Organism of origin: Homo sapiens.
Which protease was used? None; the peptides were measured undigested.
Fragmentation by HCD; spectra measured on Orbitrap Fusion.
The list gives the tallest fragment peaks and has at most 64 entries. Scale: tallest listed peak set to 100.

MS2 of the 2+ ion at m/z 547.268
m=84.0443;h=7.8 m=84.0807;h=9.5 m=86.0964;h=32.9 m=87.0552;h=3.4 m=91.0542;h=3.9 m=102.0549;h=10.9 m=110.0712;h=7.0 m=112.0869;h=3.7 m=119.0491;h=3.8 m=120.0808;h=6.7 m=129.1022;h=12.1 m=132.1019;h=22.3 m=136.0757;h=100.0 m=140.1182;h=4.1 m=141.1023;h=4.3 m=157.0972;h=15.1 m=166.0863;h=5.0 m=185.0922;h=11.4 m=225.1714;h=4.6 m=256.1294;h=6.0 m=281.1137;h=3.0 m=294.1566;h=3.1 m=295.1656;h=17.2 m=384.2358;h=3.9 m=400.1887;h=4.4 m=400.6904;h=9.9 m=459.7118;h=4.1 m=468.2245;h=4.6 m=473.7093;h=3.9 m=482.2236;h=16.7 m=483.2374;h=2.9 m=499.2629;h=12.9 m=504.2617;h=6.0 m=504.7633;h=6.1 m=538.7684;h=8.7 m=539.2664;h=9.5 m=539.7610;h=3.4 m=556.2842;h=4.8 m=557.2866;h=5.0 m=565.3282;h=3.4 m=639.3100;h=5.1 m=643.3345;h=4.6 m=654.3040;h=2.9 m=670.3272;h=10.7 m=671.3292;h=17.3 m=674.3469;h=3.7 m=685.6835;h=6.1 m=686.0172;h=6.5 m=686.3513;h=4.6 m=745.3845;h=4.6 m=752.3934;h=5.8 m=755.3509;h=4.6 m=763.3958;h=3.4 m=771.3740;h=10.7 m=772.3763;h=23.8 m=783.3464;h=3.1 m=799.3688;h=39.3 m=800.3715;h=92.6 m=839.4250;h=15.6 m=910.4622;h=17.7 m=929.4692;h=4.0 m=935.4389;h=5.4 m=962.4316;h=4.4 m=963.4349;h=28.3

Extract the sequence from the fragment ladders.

With m/z 547.268 and charge 2+, the precursor has a neutral mass of 1092.521 Da.

From the N-terminus, the b series, with one proton (1.007) as its origin:
b(n) 384.2358: +383.2285 = an open gap
b(n) 499.2629: +115.0271 = D
b(n) 556.2842: +57.0213 = G
b(n) 670.3272: +114.0430 = N
b(n) 799.3688: +129.0416 = E
b(n) 962.4316: +163.0628 = Y
Difference between MH+ less water and the last b ion: 113.09 = L/I

These steps get as far as [383.2285]DGNEYL, leaving the gaps open. L stands for leucine or isoleucine, which have the same mass.

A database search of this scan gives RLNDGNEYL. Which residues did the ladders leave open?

383.2285 Da is RLN, whose residues add up to 383.228.
Calculated mass 1092.520 Da; observed 1092.521 Da.

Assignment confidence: confident
Fragment ions: 84.0443 = Imm-E-H2O; 86.0964 = Imm-L/I; 87.0552 = Imm-N; 102.0549 = Imm-E; 112.0869 = Imm-R-NH3; 132.1019 = y1; 136.0757 = Imm-Y; 295.1656 = y2; 384.2358 = b3; 400.1887 = b7++; 499.2629 = b4; 556.2842 = b5; 670.3272 = b6; 771.3740 = a7; 799.3688 = b7; 962.4316 = b8